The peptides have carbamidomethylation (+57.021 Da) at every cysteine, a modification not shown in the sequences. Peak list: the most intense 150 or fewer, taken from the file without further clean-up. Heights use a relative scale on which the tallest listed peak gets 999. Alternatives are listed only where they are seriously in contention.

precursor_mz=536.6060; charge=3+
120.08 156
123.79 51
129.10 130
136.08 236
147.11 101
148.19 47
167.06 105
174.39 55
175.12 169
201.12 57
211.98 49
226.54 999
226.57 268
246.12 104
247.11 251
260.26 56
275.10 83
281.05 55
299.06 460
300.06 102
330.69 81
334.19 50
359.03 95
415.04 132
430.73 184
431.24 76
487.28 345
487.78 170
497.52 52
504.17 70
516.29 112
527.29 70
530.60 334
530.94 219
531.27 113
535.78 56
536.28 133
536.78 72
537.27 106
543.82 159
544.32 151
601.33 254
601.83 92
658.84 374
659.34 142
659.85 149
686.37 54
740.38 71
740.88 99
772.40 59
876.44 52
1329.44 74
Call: QYDDILAEESRIR (prob. 99%)
Chemical formula: C68H110N20O25; Precursor mass error: +0.7 ppm; Neutral mass: 1606.796 Da
Annotated peaks:
658.84,y11++
487.28,y8++
530.60,precursor-H2O+++
601.33,y10++
136.08,Imm-Y
430.73,y7++
487.78,y8++ isotope
175.12,y1
543.82,y9++
544.32,y9++ isotope
659.85,y11++ 2nd isotope
659.34,y11++ isotope
601.83,y10++ isotope
275.10,b2-NH3
330.69,y5++
431.24,y7++ isotope
740.38,y12++
504.17,b4-H2O
772.40,y6-NH3

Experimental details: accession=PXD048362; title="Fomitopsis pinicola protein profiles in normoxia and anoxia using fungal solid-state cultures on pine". Derived from Fomitopsis pinicola. Proteins were cut into peptides with trypsin. The data come from Orbitrap Exploris 480.